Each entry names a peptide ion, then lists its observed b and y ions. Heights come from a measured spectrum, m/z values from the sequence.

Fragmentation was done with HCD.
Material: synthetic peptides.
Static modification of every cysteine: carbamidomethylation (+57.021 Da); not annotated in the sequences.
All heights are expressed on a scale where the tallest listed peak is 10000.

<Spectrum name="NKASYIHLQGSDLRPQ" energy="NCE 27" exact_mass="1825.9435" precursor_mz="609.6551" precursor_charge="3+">
<mz>147.076 243.145 244.129 314.182 400.230 401.214 407.714 450.730 464.256 507.272 513.314 528.285 556.796 564.278 575.802 628.341 632.344 657.826 677.362 713.875 714.367 715.373 757.392 772.395 792.910 814.421 856.958 900.453 927.505 1013.537 1150.596</mz>
<abundance>400 2700 1300 1899 400 200 2600 200 1100 500 3701 900 200 200 2400 300 700 900 700 700 400 400 4099 2700 10000 800 300 1899 100 1200 500</abundance>
<ann>"y1" "b2" "y2" "b3" "y3" "b4" "b7++" "y8++" "b8++" "y9++" "y4" "b9++" "b10++" "b5" "y10++" "y5" "y11++" "b12++" "b6" "y12++" "b13++" "y6" "y13++" "y7" "y14++" "b7" "y15++" "y8" "b8" "y9" "y10"</ann>
</Spectrum>

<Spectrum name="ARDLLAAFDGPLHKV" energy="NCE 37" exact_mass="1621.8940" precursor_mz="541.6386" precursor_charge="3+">
<mz>118.086 192.124 228.146 246.181 297.192 320.692 325.703 343.172 356.211 383.240 456.257 456.751 496.324 569.341 593.377 640.378 650.398 711.415 765.425 858.483 912.494 973.510 983.531 1030.532 1054.568 1240.668</mz>
<abundance>300 200 300 1899 900 500 2100 1500 200 3999 3999 600 700 5698 1200 9702 3899 10000 3000 400 1200 1200 500 500 200 200</abundance>
<ann>"y1" "y3++" "b2" "y2" "y5++" "b6++" "y6++" "b3" "b7++" "y3" "b4" "y8++" "y4" "b5" "y5" "b6" "y6" "b7" "y7" "b8" "y8" "b9" "y9" "b10" "y10" "b12"</ann>
</Spectrum>

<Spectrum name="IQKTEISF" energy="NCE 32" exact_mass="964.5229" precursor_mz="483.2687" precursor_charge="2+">
<mz>166.086 242.150 253.118 370.245 471.293 600.335 713.419 724.388 852.446</mz>
<abundance>10000 2700 7500 800 500 2600 1100 4600 2000</abundance>
<ann>"y1" "b2" "y2" "b3" "b4" "b5" "b6" "y6" "y7"</ann>
</Spectrum>

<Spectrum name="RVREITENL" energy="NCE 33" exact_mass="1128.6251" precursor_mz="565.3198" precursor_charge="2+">
<mz>132.102 246.145 271.164 327.706 378.230 412.278 442.751 476.235 487.269 499.773 541.320 589.319 874.463 884.495 973.531</mz>
<abundance>1333 2666 3000 667 1333 1333 10000 333 667 8335 333 333 667 667 1333</abundance>
<ann>"y1" "y2" "b4++" "b5++" "b6++" "b3" "b7++" "y4" "y8++" "b8++" "b4" "y5" "y7" "b7" "y8"</ann>
</Spectrum>

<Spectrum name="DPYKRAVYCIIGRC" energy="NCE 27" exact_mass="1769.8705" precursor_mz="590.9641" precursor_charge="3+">
<mz>179.048 213.087 392.171 415.730 471.220 497.261 505.255 577.277 618.339 633.819 634.324 690.361 698.371 778.370 779.903 941.433</mz>
<abundance>769 1538 6154 1538 769 1538 10000 3077 6154 2308 3846 769 5385 3077 6154 1538</abundance>
<ann>"y1" "b2" "y3" "b7++" "y7++" "b8++" "y4" "b9++" "y5" "b10++" "y10++" "b11++" "y11++" "y6" "y12++" "y7"</ann>
</Spectrum>

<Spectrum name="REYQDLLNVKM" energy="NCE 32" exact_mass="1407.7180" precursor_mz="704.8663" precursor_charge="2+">
<mz>278.153 377.222 403.196 459.738 491.265 566.293 577.273 692.300 805.384 918.468 1032.511 1131.579</mz>
<abundance>4500 600 800 600 400 500 600 5601 5200 4700 10000 4099</abundance>
<ann>"y2" "y3" "b6++" "b7++" "y4" "b9++" "b4" "b5" "b6" "b7" "b8" "b9"</ann>
</Spectrum>

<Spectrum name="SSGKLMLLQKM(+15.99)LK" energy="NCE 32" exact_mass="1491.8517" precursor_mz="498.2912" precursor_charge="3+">
<mz>147.113 175.071 260.197 388.739 407.232 445.281 473.272 510.801 535.327 567.343 604.312 617.338 659.901 663.386 703.417 717.396 776.470 830.480 889.554 1020.594</mz>
<abundance>8486 2727 2424 2727 4243 909 2424 1515 6968 4243 6665 1212 6665 5151 2424 10000 4546 1515 909 1212</abundance>
<ann>"y1" "b2" "y2" "y6++" "y3" "y7++" "b5" "y8++" "y4" "y9++" "b6" "b11++" "y11++" "y5" "y12++" "b7" "y6" "b8" "y7" "y8"</ann>
</Spectrum>